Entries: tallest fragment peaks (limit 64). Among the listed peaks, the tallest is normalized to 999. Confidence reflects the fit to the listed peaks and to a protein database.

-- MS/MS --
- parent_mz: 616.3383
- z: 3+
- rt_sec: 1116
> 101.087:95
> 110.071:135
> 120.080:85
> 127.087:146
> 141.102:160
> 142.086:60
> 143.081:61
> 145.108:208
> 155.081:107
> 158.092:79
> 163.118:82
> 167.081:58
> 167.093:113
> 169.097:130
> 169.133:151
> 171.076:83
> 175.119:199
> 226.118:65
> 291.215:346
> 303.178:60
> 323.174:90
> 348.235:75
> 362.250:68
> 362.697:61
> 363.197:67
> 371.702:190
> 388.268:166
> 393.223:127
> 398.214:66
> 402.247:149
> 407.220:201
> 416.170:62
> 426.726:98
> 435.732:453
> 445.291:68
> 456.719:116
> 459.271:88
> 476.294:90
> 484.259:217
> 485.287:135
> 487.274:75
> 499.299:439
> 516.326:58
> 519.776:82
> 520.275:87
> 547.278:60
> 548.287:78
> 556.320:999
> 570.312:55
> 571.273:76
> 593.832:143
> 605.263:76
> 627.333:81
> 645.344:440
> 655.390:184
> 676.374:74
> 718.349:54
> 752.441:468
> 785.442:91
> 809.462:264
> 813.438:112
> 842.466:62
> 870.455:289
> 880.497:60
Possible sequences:
1. [iTRAQ4plex]-RGETGPAGPAGPVGPVGAR 0.99
Modifications: an iTRAQ 4-plex tag on the N-terminus
Calculated monoisotopic mass: 1845.9931 Da
Precursor error: -0.0 ppm
Cleavages seen: 14 of 18
Taxon: Homo sapiens
Specificity: one end was not made by the enzyme
Order not shown by the fragments: R1-E3, T4-G5, G17-A18
Fragment ions:
175.119 y(1) +R
303.178 y(3) +GA
402.247 y(4) +V
499.299 y(5) +P
556.320 y(6) +G
655.390 y(7) +V
752.441 y(8) +P
809.462 y(9) +G
880.497 y(10) +A
487.274 b(3) +[iTRAQ4plex]-RGE
645.344 b(5) +TG
323.174 b(5)(2+)
371.702 b(6)(2+) +P
813.438 b(7) +A
407.220 b(7)(2+)
870.455 b(8) +G
435.732 b(8)(2+)
484.259 b(9)(2+) +P
519.776 b(10)(2+) +A
548.287 b(11)(2+) +G
158.092 y(1)-NH3
570.312 b(4)-H2O
627.333 b(5)-H2O
362.697 b(6)-H2O(2+)
398.214 b(7)-H2O(2+)
426.726 b(8)-H2O(2+)
785.442 a(7)
842.466 a(8)
127.087 int(GP-CO)
141.102 int(PA-CO)
155.081 int(GP)
169.097 int(PA)
226.118 int(GPA)
145.108 whole tag
520.275 b(10)(2+) M+1

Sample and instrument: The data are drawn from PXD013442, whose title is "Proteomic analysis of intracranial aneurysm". Organism: Homo sapiens. The sample: material: brain vessel tissue; groups in itraq mix: control and three intracranial aneurysm subgroups (pooled). Digestion enzyme: trypsin. Fragment spectra were generated by HCD and measured on LTQ Orbitrap.